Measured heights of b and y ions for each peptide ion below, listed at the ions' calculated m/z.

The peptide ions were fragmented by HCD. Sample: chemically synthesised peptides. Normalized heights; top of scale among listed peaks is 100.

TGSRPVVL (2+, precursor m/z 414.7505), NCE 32
MZ: 132.1019 | ab: 35 | id: y1; MZ: 159.0764 | ab: 6 | id: b2
MZ: 201.6084 | ab: 1 | id: b4++; MZ: 231.1703 | ab: 10 | id: y2
MZ: 250.1348 | ab: 10 | id: b5++; MZ: 299.6690 | ab: 9 | id: b6++
MZ: 402.2096 | ab: 15 | id: b4; MZ: 427.2915 | ab: 1 | id: y4
MZ: 499.2623 | ab: 4 | id: b5; MZ: 583.3926 | ab: 2 | id: y5
MZ: 598.3307 | ab: 100 | id: b6; MZ: 670.4246 | ab: 29 | id: y6
MZ: 697.3992 | ab: 38 | id: b7; MZ: 727.4461 | ab: 20 | id: y7

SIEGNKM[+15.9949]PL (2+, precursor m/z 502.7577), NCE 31
MZ: 132.1019 | ab: 5 | id: y1; MZ: 201.1234 | ab: 37 | id: b2
MZ: 229.1547 | ab: 100 | id: y2; MZ: 376.1901 | ab: 18 | id: y3
MZ: 501.2303 | ab: 5 | id: b5; MZ: 504.2850 | ab: 9 | id: y4
MZ: 629.3253 | ab: 25 | id: b6; MZ: 675.3494 | ab: 21 | id: y6
MZ: 776.3607 | ab: 31 | id: b7; MZ: 804.3920 | ab: 16 | id: y7
MZ: 873.4135 | ab: 8 | id: b8

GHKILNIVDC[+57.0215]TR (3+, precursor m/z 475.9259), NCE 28
MZ: 175.1190 | ab: 2 | id: y1; MZ: 195.0876 | ab: 8 | id: b2
MZ: 276.1158 | ab: 1 | id: y4++; MZ: 276.1666 | ab: 2 | id: y2
MZ: 323.1826 | ab: 3 | id: b3; MZ: 325.6500 | ab: 6 | id: y5++
MZ: 332.2005 | ab: 5 | id: b6++; MZ: 382.1920 | ab: 1 | id: y6++
MZ: 388.7425 | ab: 19 | id: b7++; MZ: 436.1973 | ab: 20 | id: y3
MZ: 436.2667 | ab: 6 | id: b4; MZ: 438.2767 | ab: 4 | id: b8++
MZ: 495.7902 | ab: 2 | id: b9++; MZ: 549.3508 | ab: 8 | id: b5
MZ: 551.2242 | ab: 100 | id: y4; MZ: 616.3450 | ab: 8 | id: y10++
MZ: 650.2927 | ab: 78 | id: y5; MZ: 663.3937 | ab: 17 | id: b6
MZ: 763.3767 | ab: 9 | id: y6; MZ: 776.4777 | ab: 11 | id: b7
MZ: 877.4196 | ab: 3 | id: y7

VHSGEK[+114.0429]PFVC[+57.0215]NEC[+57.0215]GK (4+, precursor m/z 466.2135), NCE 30
MZ: 147.1128 | ab: 27 | id: y1; MZ: 204.1343 | ab: 30 | id: y2
MZ: 237.1346 | ab: 76 | id: b2; MZ: 324.1666 | ab: 16 | id: b3
MZ: 364.1649 | ab: 69 | id: y3; MZ: 376.6879 | ab: 28 | id: b6++
MZ: 384.1442 | ab: 14 | id: y6++; MZ: 425.2143 | ab: 19 | id: b7++
MZ: 493.2075 | ab: 32 | id: y4; MZ: 498.7485 | ab: 100 | id: b8++
MZ: 510.2307 | ab: 28 | id: b5; MZ: 548.2827 | ab: 36 | id: b9++
MZ: 555.7390 | ab: 42 | id: y9++; MZ: 607.2504 | ab: 63 | id: y5
MZ: 752.3686 | ab: 38 | id: b6; MZ: 767.2811 | ab: 63 | id: y6
MZ: 866.3495 | ab: 22 | id: y7; MZ: 1013.4179 | ab: 9 | id: y8

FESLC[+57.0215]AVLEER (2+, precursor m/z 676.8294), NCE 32
MZ: 175.1190 | ab: 23 | id: y1; MZ: 277.1183 | ab: 78 | id: b2
MZ: 304.1616 | ab: 32 | id: y2; MZ: 364.1503 | ab: 40 | id: b3
MZ: 433.2041 | ab: 21 | id: y3; MZ: 438.7158 | ab: 8 | id: y7++
MZ: 477.2344 | ab: 2 | id: b4; MZ: 495.2579 | ab: 2 | id: y8++
MZ: 546.2882 | ab: 60 | id: y4; MZ: 645.3566 | ab: 38 | id: y5
MZ: 716.3937 | ab: 63 | id: y6; MZ: 876.4244 | ab: 100 | id: y7
MZ: 989.5084 | ab: 25 | id: y8; MZ: 1076.5405 | ab: 86 | id: y9
MZ: 1205.5830 | ab: 8 | id: y10

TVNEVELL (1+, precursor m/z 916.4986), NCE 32
MZ: 132.1019 | ab: 4 | id: y1; MZ: 201.1234 | ab: 35 | id: b2
MZ: 245.1860 | ab: 10 | id: y2; MZ: 315.1663 | ab: 50 | id: b3
MZ: 444.2089 | ab: 100 | id: b4; MZ: 543.2773 | ab: 21 | id: b5
MZ: 672.3199 | ab: 24 | id: b6

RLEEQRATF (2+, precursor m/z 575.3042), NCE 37
MZ: 166.0863 | ab: 58 | id: y1; MZ: 267.1339 | ab: 48 | id: y2
MZ: 270.1924 | ab: 25 | id: b2; MZ: 399.2350 | ab: 56 | id: b3
MZ: 406.7223 | ab: 80 | id: b6++; MZ: 442.2408 | ab: 13 | id: b7++
MZ: 492.7647 | ab: 24 | id: b8++; MZ: 494.2722 | ab: 7 | id: y4
MZ: 528.2776 | ab: 100 | id: b4; MZ: 622.3307 | ab: 74 | id: y5
MZ: 656.3362 | ab: 47 | id: b5; MZ: 751.3734 | ab: 38 | id: y6
MZ: 880.4159 | ab: 57 | id: y7; MZ: 993.5000 | ab: 70 | id: y8

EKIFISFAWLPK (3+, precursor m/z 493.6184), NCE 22
MZ: 147.1128 | ab: 3 | id: y1; MZ: 244.1656 | ab: 38 | id: y2
MZ: 258.1448 | ab: 2 | id: b2; MZ: 272.1681 | ab: 8 | id: y4++
MZ: 307.6867 | ab: 16 | id: y5++; MZ: 316.1943 | ab: 4 | id: b5++
MZ: 357.2496 | ab: 20 | id: y3; MZ: 359.7103 | ab: 4 | id: b6++
MZ: 371.2289 | ab: 4 | id: b3; MZ: 381.2209 | ab: 28 | id: y6++
MZ: 424.7369 | ab: 24 | id: y7++; MZ: 433.2445 | ab: 3 | id: b7++
MZ: 468.7631 | ab: 3 | id: b8++; MZ: 518.2973 | ab: 18 | id: b4
MZ: 543.3289 | ab: 60 | id: y4; MZ: 614.3661 | ab: 100 | id: y5
MZ: 631.3813 | ab: 11 | id: b5; MZ: 718.4134 | ab: 17 | id: b6
MZ: 761.4344 | ab: 51 | id: y6; MZ: 848.4665 | ab: 60 | id: y7
MZ: 865.4818 | ab: 9 | id: b7; MZ: 936.5189 | ab: 6 | id: b8
MZ: 1122.5983 | ab: 2 | id: b9

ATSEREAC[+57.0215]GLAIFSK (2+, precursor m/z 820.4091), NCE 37
MZ: 147.1128 | ab: 46 | id: y1; MZ: 173.0921 | ab: 7 | id: b2
MZ: 234.1448 | ab: 91 | id: y2; MZ: 373.1774 | ab: 1 | id: b7++
MZ: 381.2133 | ab: 61 | id: y3; MZ: 453.1927 | ab: 2 | id: b8++
MZ: 481.7035 | ab: 12 | id: b9++; MZ: 494.2973 | ab: 13 | id: y4
MZ: 538.2455 | ab: 12 | id: b10++; MZ: 545.2678 | ab: 7 | id: b5
MZ: 565.3344 | ab: 6 | id: y5; MZ: 573.7640 | ab: 5 | id: b11++
MZ: 626.3293 | ab: 1 | id: y11++; MZ: 674.3104 | ab: 9 | id: b6
MZ: 678.4185 | ab: 1 | id: y6; MZ: 735.4399 | ab: 2 | id: y7
MZ: 745.3475 | ab: 7 | id: b7; MZ: 895.4706 | ab: 1 | id: y8
MZ: 905.3782 | ab: 7 | id: b8; MZ: 962.3996 | ab: 56 | id: b9
MZ: 966.5077 | ab: 2 | id: y9; MZ: 1075.4836 | ab: 32 | id: b10
MZ: 1095.5503 | ab: 1 | id: y10; MZ: 1146.5208 | ab: 100 | id: b11
MZ: 1259.6049 | ab: 31 | id: b12; MZ: 1380.6940 | ab: 6 | id: y12
MZ: 1406.6732 | ab: 8 | id: b13; MZ: 1467.7261 | ab: 2 | id: y13
MZ: 1493.7053 | ab: 2 | id: b14

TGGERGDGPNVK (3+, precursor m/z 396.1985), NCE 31
MZ: 147.1128 | ab: 53 | id: y1; MZ: 159.0764 | ab: 20 | id: b2
MZ: 246.1812 | ab: 26 | id: y2; MZ: 360.2242 | ab: 4 | id: y3
MZ: 421.7276 | ab: 4 | id: y8++; MZ: 457.2769 | ab: 4 | id: y4
MZ: 486.2489 | ab: 3 | id: y9++; MZ: 514.2984 | ab: 17 | id: y5
MZ: 514.7596 | ab: 33 | id: y10++; MZ: 543.2703 | ab: 100 | id: y11++
MZ: 673.2900 | ab: 3 | id: b7; MZ: 686.3468 | ab: 4 | id: y7
MZ: 730.3115 | ab: 8 | id: b8; MZ: 941.4072 | ab: 8 | id: b10